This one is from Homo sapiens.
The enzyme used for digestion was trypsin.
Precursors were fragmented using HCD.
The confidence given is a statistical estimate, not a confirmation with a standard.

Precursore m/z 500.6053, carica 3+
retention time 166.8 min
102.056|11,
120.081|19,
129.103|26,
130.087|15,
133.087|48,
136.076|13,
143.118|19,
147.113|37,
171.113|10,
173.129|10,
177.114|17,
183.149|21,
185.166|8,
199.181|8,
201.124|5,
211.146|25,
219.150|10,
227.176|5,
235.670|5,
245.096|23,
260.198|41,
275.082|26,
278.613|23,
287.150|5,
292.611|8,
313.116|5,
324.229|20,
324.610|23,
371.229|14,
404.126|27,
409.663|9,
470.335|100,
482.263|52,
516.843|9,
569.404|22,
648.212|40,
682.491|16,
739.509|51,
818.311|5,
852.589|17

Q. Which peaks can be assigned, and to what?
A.
y1	147.113
y2	260.198
y4	470.335
y4^2	235.670
y5	569.404
y6	682.491
y7	739.509
y8	852.589
b2	275.082
b3	404.126
b5	648.212
b7	818.311
y1-18	129.103
y1-17	130.087
internal IG-28	143.118
internal IG	171.113
internal PI-28	183.149
internal IL-28	199.181
internal PI	211.146
internal IL	227.176
internal PM[Oxidation]	245.096
internal PIL	324.229
immonium E	102.056

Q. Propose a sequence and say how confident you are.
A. NC[Carbamidomethyl]EPM[Oxidation]IGLVPILK [99%]

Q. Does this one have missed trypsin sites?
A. Zero missed sites.

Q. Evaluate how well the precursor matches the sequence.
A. Error +3.5 ppm vs. calculated m/z 500.6035.

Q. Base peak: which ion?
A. The annotation at m/z 470.335 is y4, which stands for the last 4 residues (PILK), charge 1+.

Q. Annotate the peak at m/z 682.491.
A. m/z 682.491: y6, the last 6 residues (LVPILK), charge 1+.